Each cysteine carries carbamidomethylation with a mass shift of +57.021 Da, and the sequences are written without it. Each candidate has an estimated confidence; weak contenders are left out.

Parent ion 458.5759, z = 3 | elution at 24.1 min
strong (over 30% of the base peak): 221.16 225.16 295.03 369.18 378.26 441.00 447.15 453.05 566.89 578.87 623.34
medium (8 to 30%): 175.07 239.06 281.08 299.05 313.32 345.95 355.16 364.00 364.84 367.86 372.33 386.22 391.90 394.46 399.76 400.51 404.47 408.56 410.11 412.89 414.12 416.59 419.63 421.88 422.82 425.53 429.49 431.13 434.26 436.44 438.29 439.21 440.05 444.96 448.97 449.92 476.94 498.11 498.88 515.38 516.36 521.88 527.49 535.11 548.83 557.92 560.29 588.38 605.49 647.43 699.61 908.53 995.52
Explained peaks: 175.07 = y1+ +R, 431.13 = y3+ +KQ, 560.29 = y4+ +E, 647.43 = y5+ +S, 367.86 = y6++ +S, 908.53 = y8+ +SS, 995.52 = y9+ +S, 566.89 = y10++ +H, 378.26 = y10+++, 623.34 = y11++ +L, 527.49 = b10-H2O++, 453.05 = parent-H2O+++
ID: KLHSSSSSEKQR [0.99]
Matched intensity: 30%
Backbone bonds with an ion: 9 of 11
Protein match: Voltage-dependent N-type calcium channel subunit alpha (CACNA1B, A0ABM5F6W3)
Position in protein: 2164-2175
Species: Pogona vitticeps
Order taken from the database: K10-Q11

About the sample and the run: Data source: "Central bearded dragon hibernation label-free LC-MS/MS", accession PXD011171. Sample organism: Pogona vitticeps. Digestion enzyme: trypsin. MS/MS acquired on Orbitrap Fusion Lumos. Low-resolution MS/MS; allow 0.5 m/z on fragment masses.